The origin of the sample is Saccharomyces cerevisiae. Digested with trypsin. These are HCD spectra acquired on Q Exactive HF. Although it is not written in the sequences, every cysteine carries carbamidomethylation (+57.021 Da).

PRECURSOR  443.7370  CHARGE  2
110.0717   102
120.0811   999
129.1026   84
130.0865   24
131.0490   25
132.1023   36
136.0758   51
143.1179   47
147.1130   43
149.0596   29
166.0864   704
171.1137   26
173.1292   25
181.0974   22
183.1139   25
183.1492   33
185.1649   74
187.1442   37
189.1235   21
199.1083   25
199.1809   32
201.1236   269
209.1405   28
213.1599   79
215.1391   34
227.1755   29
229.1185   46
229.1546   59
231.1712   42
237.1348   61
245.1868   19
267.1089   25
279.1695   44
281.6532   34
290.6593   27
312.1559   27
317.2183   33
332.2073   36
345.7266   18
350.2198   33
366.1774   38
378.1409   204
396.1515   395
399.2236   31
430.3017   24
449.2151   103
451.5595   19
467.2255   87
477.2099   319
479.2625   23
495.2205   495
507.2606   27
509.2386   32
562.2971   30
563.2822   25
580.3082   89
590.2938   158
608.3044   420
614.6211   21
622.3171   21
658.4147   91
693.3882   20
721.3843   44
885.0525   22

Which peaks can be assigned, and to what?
{"y_1+ +F": 166.09, "y_2+ +I": 279.17, "b_3+ +EEH": 396.15, "b_4+ +V": 495.22, "b_5+ +L": 608.30, "b_6+ +I": 721.38, "b_3-H2O+": 378.14, "b_4-H2O+": 477.21, "b_5-H2O+": 590.29, "a_4+": 467.23, "a_5+": 580.31, "int. VL-CO": 185.16, "int. LI-CO": 199.18, "int. HV-CO": 209.14, "int. VL": 213.16, "int. LI": 227.18, "int. HV": 237.13, "int. EH": 267.11, "int. HVL": 350.22, "int. EHV": 366.18, "int. EHVL": 479.26, "imm(H)": 110.07, "imm(F)": 120.08}

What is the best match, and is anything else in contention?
{"EEHVLIF": "good, 85%", "something else": "speculative, 15%"}